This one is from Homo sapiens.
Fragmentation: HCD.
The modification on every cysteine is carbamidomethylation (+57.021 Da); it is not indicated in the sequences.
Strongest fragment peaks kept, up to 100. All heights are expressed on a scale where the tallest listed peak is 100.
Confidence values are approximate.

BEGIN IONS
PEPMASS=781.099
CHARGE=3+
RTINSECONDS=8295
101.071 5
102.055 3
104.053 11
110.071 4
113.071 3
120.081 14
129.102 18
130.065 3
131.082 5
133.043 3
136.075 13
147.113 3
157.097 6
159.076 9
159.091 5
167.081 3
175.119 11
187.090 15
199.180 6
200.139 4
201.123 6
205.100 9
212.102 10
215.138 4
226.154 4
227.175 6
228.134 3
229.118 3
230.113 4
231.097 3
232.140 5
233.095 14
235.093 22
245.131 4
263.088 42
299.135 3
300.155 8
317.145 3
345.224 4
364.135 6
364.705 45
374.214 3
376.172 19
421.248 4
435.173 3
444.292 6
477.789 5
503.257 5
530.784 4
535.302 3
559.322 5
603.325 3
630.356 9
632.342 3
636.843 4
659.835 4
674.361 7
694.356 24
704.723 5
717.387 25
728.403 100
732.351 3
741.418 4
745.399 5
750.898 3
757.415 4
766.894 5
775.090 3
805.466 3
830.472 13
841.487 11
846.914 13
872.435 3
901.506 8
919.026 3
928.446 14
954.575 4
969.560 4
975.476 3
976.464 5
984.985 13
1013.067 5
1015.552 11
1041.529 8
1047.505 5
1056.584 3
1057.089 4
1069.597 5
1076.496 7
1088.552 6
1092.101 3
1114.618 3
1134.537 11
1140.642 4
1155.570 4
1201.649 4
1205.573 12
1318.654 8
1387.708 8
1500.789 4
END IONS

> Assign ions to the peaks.
175.119 → y1 +R
374.214 → y3 +QA
503.257 → y4 +E
728.403 → y6 +PK
364.705 → y6^2
841.487 → y7 +I
421.248 → y7^2
954.575 → y8 +L
477.789 → y8^2
1069.597 → y9 +D
535.302 → y9^2
1140.642 → y10 +A
741.418 → y13^2 +DIL
805.466 → y14^2 +K
919.026 → y16^2 +NL
969.560 → y17^2 +T
1013.067 → y18^2 +S
1056.584 → y19^2 +S
704.723 → y19^3
1092.101 → y20^2 +A
757.415 → y21^3 +S
159.076 → b2 +AS
230.113 → b3 +A
317.145 → b4 +S
732.351 → b8
975.476 → b10 +KD
1088.552 → b11 +I
1201.649 → b12 +L
636.843 → b13^2 +A
1387.708 → b14 +D
694.356 → b14^2
1500.789 → b15 +L
750.898 → b15^2
212.102 → b3-H2O
299.135 → b4-H2O
131.082 → a2
775.090 → p-H2O^3
300.155 → LAD internal
101.071 → immonium Q
102.055 → immonium E
1057.089 → y19^2 M+1

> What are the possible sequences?
ASASSTNLKDILADLIPKEQAR (confident)
Apparently also in the isolation window: MMILYCTLLASAQSEAEKER [z=3] - b2 263.088, b3 376.172, y8 976.464, y9 1047.505, y10 1134.537, y11 1205.573, y12 1318.654